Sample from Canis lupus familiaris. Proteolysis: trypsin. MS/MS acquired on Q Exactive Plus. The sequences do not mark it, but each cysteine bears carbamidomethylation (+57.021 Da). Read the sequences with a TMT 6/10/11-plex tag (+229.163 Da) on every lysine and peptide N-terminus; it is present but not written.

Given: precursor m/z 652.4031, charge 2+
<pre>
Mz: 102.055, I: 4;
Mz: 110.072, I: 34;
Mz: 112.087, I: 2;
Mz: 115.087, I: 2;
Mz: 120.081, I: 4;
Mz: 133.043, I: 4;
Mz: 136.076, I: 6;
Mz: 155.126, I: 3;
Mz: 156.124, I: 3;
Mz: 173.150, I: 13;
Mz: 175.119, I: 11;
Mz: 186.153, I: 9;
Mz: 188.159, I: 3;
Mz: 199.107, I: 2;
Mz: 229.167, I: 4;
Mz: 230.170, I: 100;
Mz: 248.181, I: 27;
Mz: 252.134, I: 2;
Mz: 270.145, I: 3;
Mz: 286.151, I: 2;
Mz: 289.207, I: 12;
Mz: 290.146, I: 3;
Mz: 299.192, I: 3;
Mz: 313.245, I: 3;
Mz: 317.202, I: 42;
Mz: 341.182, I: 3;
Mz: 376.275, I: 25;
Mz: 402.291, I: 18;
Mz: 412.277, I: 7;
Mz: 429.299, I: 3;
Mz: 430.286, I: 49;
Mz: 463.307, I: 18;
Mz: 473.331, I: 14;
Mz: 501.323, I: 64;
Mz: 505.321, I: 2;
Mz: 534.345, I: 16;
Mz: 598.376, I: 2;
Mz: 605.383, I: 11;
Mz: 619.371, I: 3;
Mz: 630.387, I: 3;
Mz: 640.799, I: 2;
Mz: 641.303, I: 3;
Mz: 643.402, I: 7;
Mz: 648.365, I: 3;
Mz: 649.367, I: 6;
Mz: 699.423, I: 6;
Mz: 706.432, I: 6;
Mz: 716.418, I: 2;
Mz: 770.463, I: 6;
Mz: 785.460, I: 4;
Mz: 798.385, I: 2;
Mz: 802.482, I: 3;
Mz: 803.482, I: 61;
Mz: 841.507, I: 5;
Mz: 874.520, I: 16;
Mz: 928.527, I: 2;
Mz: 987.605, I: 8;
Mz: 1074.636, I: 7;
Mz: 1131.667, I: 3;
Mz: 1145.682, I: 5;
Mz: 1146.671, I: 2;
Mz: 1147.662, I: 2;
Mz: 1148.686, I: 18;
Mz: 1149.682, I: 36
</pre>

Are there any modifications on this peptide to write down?
None to report.

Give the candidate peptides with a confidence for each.
SLAPTAASK
Est. probability: 99%

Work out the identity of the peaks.
376.275 (y1), 463.307 (y2), 534.345 (y3), 605.383 (y4), 706.432 (y5), 803.482 (y6), 874.520 (y7), 987.605 (y8), 317.202 (b1), 430.286 (b2), 501.323 (b3), 598.376 (b4), 699.423 (b5), 770.463 (b6), 928.527 (b8), 412.277 (b2-H2O), 289.207 (a1), 402.291 (a2), 473.331 (a3), 643.402 (parent-H2O^2+), 199.107 (internal PT), 252.134 (internal APT-H2O), 270.145 (internal APT), 341.182 (internal APTA), 230.170 (cleaved tag)

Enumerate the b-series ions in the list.
b1, b2, b3, b4, b5, b6 and b8.

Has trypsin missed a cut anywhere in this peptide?
It has none.

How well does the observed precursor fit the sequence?
Computed m/z 652.4029, giving +0.3 ppm error.